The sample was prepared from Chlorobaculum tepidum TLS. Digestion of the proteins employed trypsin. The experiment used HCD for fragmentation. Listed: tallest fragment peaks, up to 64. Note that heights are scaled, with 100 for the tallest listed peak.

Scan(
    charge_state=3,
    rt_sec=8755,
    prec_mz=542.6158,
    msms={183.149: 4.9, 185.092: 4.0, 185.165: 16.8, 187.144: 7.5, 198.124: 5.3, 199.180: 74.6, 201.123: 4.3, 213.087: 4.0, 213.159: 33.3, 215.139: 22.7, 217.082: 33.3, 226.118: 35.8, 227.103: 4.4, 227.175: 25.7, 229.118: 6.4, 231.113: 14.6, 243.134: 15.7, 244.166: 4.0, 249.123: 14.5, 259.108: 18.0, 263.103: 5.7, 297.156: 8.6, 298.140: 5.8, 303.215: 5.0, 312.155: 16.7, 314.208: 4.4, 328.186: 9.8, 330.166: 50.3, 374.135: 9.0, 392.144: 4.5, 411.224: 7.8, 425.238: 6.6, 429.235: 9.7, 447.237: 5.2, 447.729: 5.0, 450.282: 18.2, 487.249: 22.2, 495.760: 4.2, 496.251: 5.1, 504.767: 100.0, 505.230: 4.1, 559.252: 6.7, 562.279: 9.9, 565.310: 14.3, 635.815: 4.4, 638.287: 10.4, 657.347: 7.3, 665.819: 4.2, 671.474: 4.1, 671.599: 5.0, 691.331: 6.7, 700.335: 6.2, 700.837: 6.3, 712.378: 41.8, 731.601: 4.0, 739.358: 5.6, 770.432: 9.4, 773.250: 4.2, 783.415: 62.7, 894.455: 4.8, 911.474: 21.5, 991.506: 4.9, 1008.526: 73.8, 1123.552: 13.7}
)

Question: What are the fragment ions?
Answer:
ion	m/z
y2 +KR	303.215
y3 +F	450.282
y4 +D	565.310
y5 +F	712.378
y6 +A	783.415
y7 +Q	911.474
y8 +P	1008.526
y8++	504.767
y9 +D	1123.552
y9++	562.279
y10++ +F	635.815
y11++ +E	700.335
b2 +LL	227.175
y7-NH3	894.455
y7-H2O++	447.237
y7-NH3++	447.729
y8-NH3	991.506
y8-H2O++	495.760
y8-NH3++	496.251
y11-H2O++	691.331
a2	199.180
int DP-CO	185.092
int PQ-CO	198.124
int DP	213.087
int LE-CO	215.139
int PQ	226.118
int LE	243.134
int FD	263.103
int PQA	297.156
int EFD-H2O	374.135
int EFD	392.144
int LEFD	505.230
int PQAFD	559.252
y11++ iso1	700.837

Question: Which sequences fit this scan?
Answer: LLEFDPQAFDFKR
Estimated probability: 99%
Could also be: nothing close

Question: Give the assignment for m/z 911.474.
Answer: Identity of m/z 911.474: y7 - the last 7 residues (QAFDFKR), charge 1+.